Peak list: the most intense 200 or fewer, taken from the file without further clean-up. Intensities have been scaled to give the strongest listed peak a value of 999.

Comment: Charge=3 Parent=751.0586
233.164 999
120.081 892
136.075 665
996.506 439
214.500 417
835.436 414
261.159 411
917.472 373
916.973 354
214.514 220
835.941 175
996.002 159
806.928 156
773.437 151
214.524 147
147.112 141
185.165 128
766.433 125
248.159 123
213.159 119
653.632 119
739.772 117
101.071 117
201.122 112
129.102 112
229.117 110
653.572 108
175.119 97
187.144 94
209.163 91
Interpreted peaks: 120.081 [imm. F], 129.102 [y1-H2O], 136.075 [imm. Y], 147.112 [y1], 201.122 [internal LS], 229.117 [internal ID], 233.164 [a2], 248.159 [y2], 261.159 [b2], 773.437 [y7], 806.928 [y14^2], 835.436 [y15^2], 835.941 [y15^2 iso1], 916.973 [y16^2], 917.472 [y16^2 iso1], 996.002 [y18^2]
Shortlist:
#1 LFSAYGPLSELHYPIDSLTK	0.90
Chemical formula: C106H159N23O31 | Monoisotopic mass: 2250.1572 Da | Error: -1.4 ppm | Share of listed intensity explained: 70% | Species: Mus musculus | Observed mass: 2250.154 Da | Residues whose order the peaks leave open: L1-F2, S3-A4, P7-Y13, P14-L18

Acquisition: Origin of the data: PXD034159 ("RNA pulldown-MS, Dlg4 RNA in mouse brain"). The sample was taken from Mus musculus. Sample details: material: brain lysate; extract: RNA pulldown eluate (biotin elution). Cleavage enzyme: trypsin. What were the spectra measured on? Q Exactive HF.